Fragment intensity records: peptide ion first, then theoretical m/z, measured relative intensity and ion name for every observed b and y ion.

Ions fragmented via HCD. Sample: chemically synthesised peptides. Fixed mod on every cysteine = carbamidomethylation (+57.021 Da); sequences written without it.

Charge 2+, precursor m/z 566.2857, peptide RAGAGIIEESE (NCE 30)
> 148.060 ; intensité 100 = y1
> 235.092 ; intensité 85 = y2
> 364.135 ; intensité 7 = y3
> 384.722 ; intensité 7 = b8++
> 449.243 ; intensité 13 = b9++
> 492.759 ; intensité 6 = b10++
> 526.310 ; intensité 10 = b6
> 639.394 ; intensité 67 = b7
> 768.436 ; intensité 75 = b8
> 897.479 ; intensité 80 = b9
> 984.511 ; intensité 21 = b10

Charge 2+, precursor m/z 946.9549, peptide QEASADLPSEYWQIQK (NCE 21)
> 258.108 ; intensité 9 = b2
> 275.171 ; intensité 9 = y2
> 329.146 ; intensité 9 = b3
> 516.314 ; intensité 9 = y4
> 602.242 ; intensité 9 = b6
> 702.393 ; intensité 9 = y5
> 715.326 ; intensité 27 = b7
> 818.404 ; intensité 5 = y14++
> 865.457 ; intensité 9 = y6
> 1178.584 ; intensité 100 = y9
> 1291.668 ; intensité 14 = y10
> 1406.695 ; intensité 9 = y11

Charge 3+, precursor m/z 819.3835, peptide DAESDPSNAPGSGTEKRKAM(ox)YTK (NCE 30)
> 147.113 ; intensité 1 = y1
> 187.071 ; intensité 33 = b2
> 248.160 ; intensité 2 = y2
> 316.114 ; intensité 28 = b3
> 403.146 ; intensité 7 = b4
> 411.224 ; intensité 2 = y3
> 518.173 ; intensité 7 = b5
> 521.297 ; intensité 2 = y8++
> 664.853 ; intensité 2 = y11++
> 702.258 ; intensité 1 = b7
> 736.880 ; intensité 2 = y13++
> 785.406 ; intensité 50 = y14++
> 820.925 ; intensité 16 = y15++
> 877.946 ; intensité 10 = y16++
> 887.338 ; intensité 3 = b9
> 913.492 ; intensité 1 = y7
> 921.462 ; intensité 11 = y17++
> 969.989 ; intensité 100 = y18++
> 1027.502 ; intensité 9 = y19++
> 1041.587 ; intensité 1 = y8
> 1071.018 ; intensité 16 = y20++
> 1135.540 ; intensité 3 = y21++